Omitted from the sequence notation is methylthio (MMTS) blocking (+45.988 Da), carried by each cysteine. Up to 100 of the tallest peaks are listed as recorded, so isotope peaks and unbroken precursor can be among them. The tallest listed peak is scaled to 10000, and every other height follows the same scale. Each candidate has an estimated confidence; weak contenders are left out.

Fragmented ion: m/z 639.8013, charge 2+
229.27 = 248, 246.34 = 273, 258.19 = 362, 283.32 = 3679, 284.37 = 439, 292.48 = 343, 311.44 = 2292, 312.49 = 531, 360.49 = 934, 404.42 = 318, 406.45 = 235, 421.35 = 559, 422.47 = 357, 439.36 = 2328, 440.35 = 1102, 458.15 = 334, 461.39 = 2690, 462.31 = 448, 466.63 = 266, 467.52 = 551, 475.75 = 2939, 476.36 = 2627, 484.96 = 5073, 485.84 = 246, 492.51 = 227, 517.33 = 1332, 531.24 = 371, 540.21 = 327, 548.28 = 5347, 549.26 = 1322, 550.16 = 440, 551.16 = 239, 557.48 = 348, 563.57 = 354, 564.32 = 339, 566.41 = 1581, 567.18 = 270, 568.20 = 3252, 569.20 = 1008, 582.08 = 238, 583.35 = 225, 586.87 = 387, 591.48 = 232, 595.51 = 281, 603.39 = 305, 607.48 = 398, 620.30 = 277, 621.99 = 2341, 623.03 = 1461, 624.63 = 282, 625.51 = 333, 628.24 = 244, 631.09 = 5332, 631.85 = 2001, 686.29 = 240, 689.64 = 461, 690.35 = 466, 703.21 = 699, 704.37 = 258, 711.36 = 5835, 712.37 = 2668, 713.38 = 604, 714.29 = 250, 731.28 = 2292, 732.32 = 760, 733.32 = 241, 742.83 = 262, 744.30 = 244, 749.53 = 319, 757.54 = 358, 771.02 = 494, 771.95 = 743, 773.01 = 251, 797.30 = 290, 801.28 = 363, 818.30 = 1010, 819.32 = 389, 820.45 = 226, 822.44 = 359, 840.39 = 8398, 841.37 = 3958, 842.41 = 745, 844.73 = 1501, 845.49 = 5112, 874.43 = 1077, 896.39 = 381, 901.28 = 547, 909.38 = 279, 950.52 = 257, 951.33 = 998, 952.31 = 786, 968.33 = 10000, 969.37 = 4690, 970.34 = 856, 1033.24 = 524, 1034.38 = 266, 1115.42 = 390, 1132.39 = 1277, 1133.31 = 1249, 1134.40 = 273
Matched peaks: y4 at 461.39; y5 +S at 548.28; y6 +Y at 711.36; y7 +E at 840.39; y8 +Q at 968.33; y8++ at 484.96; y9++ +Y at 566.41; b3 +FYQ at 439.36; b4 +E at 568.20; b5 +Y at 731.28; b6 +S at 818.30; b9 +TNV at 1132.39; y5-NH3 at 531.24; y7-H2O at 822.44; y8-H2O at 950.52; y8-NH3 at 951.33; y8-H2O++ at 475.75; b6-NH3 at 801.28; b7-H2O at 901.28; b9-NH3 at 1115.42; a2 at 283.32; a4 at 540.21; parent-H2O++ at 631.09; y4 isotope at 462.31; y5 isotope at 549.26; b4 isotope at 569.20; y6 isotope at 712.37; b5 isotope at 732.32; b6 isotope at 819.32; y7 isotope at 841.37; y8 isotope at 969.37
Call: FYQEYSTNVK
Probability: 99%
Calculated monoisotopic mass: 1277.5928 Da
Precursor mass error: -3.7 ppm
Matched intensity: 64%
Backbone bonds with an ion: 7 of 9
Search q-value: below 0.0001
Residues the ladder does not order: T7-V9

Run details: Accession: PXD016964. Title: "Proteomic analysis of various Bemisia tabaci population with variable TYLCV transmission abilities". The material is from Bemisia tabaci. Conditions of this sample: material: whole adult insects; medium: cotton seedlings. For digestion, trypsin was used. Mass spectrometer: LTQ Orbitrap Velos. MS2 resolution: low (0.5 m/z tolerance).